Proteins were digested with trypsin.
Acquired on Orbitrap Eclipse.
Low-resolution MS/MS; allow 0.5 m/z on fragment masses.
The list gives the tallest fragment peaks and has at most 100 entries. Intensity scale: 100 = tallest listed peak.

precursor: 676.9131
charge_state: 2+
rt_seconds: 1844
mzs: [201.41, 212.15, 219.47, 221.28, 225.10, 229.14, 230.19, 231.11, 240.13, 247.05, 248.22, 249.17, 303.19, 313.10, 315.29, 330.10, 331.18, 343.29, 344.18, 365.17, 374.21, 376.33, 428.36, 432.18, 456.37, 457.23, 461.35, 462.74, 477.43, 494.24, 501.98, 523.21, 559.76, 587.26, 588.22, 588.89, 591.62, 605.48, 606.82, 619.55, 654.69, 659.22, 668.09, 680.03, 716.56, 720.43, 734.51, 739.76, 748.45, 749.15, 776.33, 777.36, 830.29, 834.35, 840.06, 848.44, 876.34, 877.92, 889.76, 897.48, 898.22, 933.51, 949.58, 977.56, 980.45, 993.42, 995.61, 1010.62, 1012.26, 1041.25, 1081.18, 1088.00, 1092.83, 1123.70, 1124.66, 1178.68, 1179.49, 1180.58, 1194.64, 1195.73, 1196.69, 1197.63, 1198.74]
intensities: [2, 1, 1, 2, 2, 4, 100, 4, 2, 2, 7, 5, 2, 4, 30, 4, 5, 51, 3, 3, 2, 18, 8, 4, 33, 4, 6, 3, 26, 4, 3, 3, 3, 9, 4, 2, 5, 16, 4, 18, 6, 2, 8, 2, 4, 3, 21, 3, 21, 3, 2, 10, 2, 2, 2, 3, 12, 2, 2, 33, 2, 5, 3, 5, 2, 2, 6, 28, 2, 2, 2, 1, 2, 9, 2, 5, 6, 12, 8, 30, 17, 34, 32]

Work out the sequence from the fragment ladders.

The precursor has m/z 676.9131 and charge 2+, which gives a neutral mass of 1351.812 Da.

The y series is read from the C-terminus and starts from water plus a proton (19.018):
y1 376.33: +357.31 = K(+229.16)
y2 477.43: +101.10 = T
y3 605.48: +128.05 = Q
y4 734.51: +129.03 = E
y5 897.48: +162.97 = Y
y6 1010.62: +113.14 = L/I
From the last y ion up to MH+: 342.20 = L/I with the terminal +229.16

Reading the b ions from the N-terminus, with a proton (1.007) as the start:
b1 343.29: +342.28 = L/I with the terminal +229.16
b2 456.37: +113.08 = L/I
b3 619.55: +163.18 = Y
b4 748.45: +128.90 = E
b6 977.56: +229.11 = a gap (could be D + N, or Q + T, in either order)
From the end of the b ladder to the whole peptide (MH+, less water): 357.25 = K(+229.16)

The match is [TMT6plex]-LLYEQTK[TMT6plex] (calculated mass 1351.812 Da). The masses do not tell L from I, so that choice is not read from the ladders.

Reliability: 99%
What each peak is: 343.29 -> b1+ | 897.48 -> y5+ | 456.37 -> b2+ | 315.29 -> a1+ | 1010.62 -> y6+ | 477.43 -> y2+ | 734.51 -> y4+ | 748.45 -> b4+ | 619.55 -> b3+ | 376.33 -> y1+ | 605.48 -> y3+ | 668.09 -> prec-H2O++ | 428.36 -> a2+ | 977.56 -> b6+ | 457.23 -> b2+ 13C | 949.58 -> a6+